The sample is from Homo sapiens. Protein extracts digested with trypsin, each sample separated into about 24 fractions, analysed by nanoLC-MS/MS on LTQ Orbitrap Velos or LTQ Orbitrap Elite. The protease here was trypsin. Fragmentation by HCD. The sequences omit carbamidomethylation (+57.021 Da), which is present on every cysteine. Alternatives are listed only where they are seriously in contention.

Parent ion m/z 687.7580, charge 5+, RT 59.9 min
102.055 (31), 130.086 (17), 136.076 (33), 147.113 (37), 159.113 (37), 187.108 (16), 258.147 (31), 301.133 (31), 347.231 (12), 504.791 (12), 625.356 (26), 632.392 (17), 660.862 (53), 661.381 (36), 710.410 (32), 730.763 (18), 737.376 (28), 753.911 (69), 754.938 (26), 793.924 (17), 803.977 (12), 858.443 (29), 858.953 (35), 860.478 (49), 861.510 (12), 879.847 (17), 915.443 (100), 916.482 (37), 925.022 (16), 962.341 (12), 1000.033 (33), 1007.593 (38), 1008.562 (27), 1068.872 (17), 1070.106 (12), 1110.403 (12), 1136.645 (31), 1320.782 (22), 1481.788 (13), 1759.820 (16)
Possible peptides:
1) YHQRPTFRQMQLENVSVALEFLDRESIK, 0.90
PTMs: none
Chemical formula: C152H240N44O45S
Precursor mass error: -0.8 ppm
Explained intensity: 55%
Bond coverage: 9 of 27
Protein: Filamin-B (FLNB, O75369)
Marked peaks: 915.443 is b14²⁺, 753.911 is y13²⁺, 660.862 is y11²⁺, 860.478 is y7, 159.113 is int VS-CO, 916.482 is y16-NH3²⁺, 147.113 is y1, 136.076 is imm(Y), 710.410 is y12²⁺, 102.055 is imm(E), 301.133 is b2, 258.147 is int SVA, 737.376 is b11²⁺, 130.086 is y1-NH3, 187.108 is int VS, 347.231 is y3